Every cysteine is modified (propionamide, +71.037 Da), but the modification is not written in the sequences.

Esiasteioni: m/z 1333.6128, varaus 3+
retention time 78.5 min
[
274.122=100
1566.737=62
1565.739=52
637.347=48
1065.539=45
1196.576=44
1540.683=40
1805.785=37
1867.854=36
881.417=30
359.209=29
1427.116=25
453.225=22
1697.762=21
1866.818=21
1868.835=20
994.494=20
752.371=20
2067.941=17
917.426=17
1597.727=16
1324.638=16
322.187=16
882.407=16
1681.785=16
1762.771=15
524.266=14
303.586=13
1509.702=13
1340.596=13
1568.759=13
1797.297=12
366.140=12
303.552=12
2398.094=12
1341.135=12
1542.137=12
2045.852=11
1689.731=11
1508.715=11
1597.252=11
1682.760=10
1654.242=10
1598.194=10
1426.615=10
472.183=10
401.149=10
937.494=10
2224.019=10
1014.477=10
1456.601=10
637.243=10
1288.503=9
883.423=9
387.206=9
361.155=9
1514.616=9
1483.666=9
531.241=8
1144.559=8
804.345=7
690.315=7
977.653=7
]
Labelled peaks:
ion	m/z
y2 +FR	322.187
y3 +M	453.225
y4 +A	524.266
y5 +L	637.347
y6 +D	752.371
y7 +E	881.417
y8 +L	994.494
y9 +A	1065.539
y10 +M	1196.576
y13 +PSQ(+0.98)	1509.702
y14 +G	1566.737
y15 +D	1681.785
y17 +GE	1867.854
y19 +SI	2067.941
y21 +GV	2224.019
y22 +C	2398.094
y26^2	1427.116
y27^2 +L	1483.666
y28^2 +N	1540.683
y29^2 +I	1597.252
y30^2 +N	1654.242
y31^2 +S	1697.762
y33^2 +SE	1805.785
b3 +MAA	274.122
b4 +I	387.206
b7 +SES	690.315
b8 +N	804.345
b9 +I	917.426
b11 +NL	1144.559
y33-NH3^2	1797.297
a4	359.209
Plausible peptides: {"MAAISESNINLCGSHCGVSIGEDGPSQ(+0.98)MALEDLAMFR as its M+2 isotope": "60%", "MAAISESNIN(+0.98)LCGSHCGVSIGEDGPSQMALEDLAMFR as its M+2 isotope": "30%"}
From protein: Transketolase (TKT, Q6B855)
Organism: Bos taurus
Neutral mass: 3997.817 Da (M+2 peak)

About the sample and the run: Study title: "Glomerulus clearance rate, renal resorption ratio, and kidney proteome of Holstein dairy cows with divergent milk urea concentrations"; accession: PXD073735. The biological material was derived from Bos taurus. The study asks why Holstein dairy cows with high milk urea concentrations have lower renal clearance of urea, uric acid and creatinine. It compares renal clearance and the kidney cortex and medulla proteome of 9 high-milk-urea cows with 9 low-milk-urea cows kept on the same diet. Sample details: strain: German Holstein; material: kidney cortex and medulla; medium: total mixed ration, 15% crude protein. Protease for the digest: trypsin. Run on Q Exactive HF.